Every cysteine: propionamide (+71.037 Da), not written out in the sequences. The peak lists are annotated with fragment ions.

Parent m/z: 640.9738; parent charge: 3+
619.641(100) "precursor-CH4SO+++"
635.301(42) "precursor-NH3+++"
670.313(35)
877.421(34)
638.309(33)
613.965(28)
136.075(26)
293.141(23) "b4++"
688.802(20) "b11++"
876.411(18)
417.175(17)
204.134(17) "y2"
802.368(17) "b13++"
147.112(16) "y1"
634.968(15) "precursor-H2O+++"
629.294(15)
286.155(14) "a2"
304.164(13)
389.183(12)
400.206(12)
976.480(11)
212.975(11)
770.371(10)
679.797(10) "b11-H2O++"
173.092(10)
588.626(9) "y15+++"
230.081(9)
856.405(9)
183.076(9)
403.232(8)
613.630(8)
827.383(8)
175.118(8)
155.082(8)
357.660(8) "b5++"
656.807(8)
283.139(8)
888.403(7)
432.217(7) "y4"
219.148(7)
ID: (fo)-ERRDEIATM(ox)ETINNGK
Certainty: 0.35
Observed mass: 1919.900 Da

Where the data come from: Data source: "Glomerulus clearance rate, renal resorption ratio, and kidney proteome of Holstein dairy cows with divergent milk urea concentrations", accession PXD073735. The sample was sourced from Bos taurus. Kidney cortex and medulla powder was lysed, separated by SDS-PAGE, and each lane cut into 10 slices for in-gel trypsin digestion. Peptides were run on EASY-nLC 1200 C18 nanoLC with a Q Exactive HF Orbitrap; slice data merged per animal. Recorded for this sample: strain: German Holstein; material: kidney cortex and medulla; medium: total mixed ration, 15% crude protein. Cleaved with trypsin. Analysis was carried out on Q Exactive HF.